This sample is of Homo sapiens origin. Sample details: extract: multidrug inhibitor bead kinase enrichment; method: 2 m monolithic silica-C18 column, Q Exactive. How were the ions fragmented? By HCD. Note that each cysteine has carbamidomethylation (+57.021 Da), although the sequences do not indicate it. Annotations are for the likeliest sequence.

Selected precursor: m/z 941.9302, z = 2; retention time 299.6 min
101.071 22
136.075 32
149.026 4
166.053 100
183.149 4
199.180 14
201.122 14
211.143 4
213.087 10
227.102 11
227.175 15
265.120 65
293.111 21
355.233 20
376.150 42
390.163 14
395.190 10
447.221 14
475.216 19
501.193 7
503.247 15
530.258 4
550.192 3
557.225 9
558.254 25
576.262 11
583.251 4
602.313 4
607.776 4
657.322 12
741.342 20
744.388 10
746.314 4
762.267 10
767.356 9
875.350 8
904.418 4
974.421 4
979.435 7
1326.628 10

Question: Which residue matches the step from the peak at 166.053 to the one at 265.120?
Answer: The gap equals 99.067 and corresponds to valine (V), which has a residue mass of 99.068.

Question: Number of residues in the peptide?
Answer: It contains 15 residues.

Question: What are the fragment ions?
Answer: 101.071 is imm. Q, 136.075 is imm. Y, 166.053 is y1+, 183.149 is int. PL-CO, 199.180 is a2+, 201.122 is y2-CH4SO+, 211.143 is int. PL, 213.087 is int. PD, 227.102 is int. PE, 227.175 is b2+, 265.120 is y2+, 293.111 is int. EY, 355.233 is b3+, 376.150 is y3-H2O+, 390.163 is int. PEY, 503.247 is int. PLYE, 550.192 is int. PEYC, 557.225 is y4+, 602.313 is int. PLYEV, 744.388 is b6+, 762.267 is int. PEYCPD, 767.356 is y6+, 904.418 is b7+, 979.435 is y8+, 1326.628 is b11+

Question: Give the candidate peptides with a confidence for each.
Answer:
1. LLQPEYCPDPLYEVM[Oxidation], firm

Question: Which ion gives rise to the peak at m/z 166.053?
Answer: The identity of the m/z 166.053 peak is y1+: the last residue (M), charge 1+.

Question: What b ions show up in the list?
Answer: b2, b3, b6, b7 and b11.